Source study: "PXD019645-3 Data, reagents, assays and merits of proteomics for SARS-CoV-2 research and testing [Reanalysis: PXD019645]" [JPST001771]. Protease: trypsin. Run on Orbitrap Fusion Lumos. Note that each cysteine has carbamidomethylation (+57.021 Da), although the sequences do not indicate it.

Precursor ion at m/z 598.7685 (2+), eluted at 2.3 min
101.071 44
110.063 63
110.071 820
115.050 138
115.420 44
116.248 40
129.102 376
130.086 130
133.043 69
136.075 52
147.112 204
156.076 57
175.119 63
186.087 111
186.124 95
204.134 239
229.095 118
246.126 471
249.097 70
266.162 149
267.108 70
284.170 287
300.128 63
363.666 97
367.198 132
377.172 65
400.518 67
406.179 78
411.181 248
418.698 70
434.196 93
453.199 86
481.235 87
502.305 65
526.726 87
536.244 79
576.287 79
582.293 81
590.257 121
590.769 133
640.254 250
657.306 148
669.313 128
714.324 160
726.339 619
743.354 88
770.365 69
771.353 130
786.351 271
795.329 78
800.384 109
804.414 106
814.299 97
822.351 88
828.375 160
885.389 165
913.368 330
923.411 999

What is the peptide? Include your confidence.
CLHENCVHK [very strong]

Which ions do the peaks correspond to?
110.071 [imm. H] | 129.102 [y1-H2O] | 130.086 [y1-NH3] | 133.043 [a1] | 147.112 [y1] | 246.126 [a2] | 249.097 [internal-HE-H2O] | 266.162 [y2-H2O] | 267.108 [internal-HE] | 284.170 [y2] | 411.181 [b3] | 453.199 [y7-H2O^2] | 590.257 [precursor-NH3^2] | 657.306 [y5] | 786.351 [y6] | 814.299 [b6] | 913.368 [b7] | 923.411 [y7]